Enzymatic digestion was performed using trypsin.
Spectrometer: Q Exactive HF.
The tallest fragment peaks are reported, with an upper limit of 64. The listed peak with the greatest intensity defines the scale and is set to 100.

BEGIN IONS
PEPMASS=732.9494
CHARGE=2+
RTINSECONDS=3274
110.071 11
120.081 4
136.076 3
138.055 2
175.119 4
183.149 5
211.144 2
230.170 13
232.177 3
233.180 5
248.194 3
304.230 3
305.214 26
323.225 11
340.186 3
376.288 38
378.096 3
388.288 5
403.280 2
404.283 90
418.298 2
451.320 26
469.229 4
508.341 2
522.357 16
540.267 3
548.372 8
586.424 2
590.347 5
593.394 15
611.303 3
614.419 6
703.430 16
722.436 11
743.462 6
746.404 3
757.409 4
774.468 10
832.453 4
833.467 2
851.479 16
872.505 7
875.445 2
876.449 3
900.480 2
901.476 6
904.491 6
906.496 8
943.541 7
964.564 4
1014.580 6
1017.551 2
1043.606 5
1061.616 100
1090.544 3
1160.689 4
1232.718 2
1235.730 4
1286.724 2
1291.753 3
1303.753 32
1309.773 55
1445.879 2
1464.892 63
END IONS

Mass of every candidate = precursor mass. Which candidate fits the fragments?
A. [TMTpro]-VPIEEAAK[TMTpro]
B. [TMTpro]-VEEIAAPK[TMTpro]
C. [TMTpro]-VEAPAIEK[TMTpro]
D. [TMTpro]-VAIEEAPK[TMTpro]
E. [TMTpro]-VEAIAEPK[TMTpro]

A, peptide [TMTpro]-VPIEEAAK[TMTpro].

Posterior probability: 0.99
Interpreted peaks: [(1061.62, "y7+"), (404.28, "b1+"), (1464.89, "prec+"), (376.29, "a1+"), (305.21, "tag ion"), (451.32, "y1+"), (851.48, "y5+"), (522.36, "y2+"), (593.39, "y3+"), (722.44, "y4+"), (872.51, "b5+"), (943.54, "b6+"), (1014.58, "b7+"), (743.46, "b4+"), (614.42, "b3+"), (183.15, "PI-CO internal"), (1043.61, "y7-H2O+"), (469.23, "PIEE internal"), (964.56, "y6+"), (540.27, "PIEEA internal"), (340.19, "PIE internal"), (611.30, "PIEEAA internal"), (833.47, "y5-H2O+"), (211.14, "PI internal"), (586.42, "a3+")]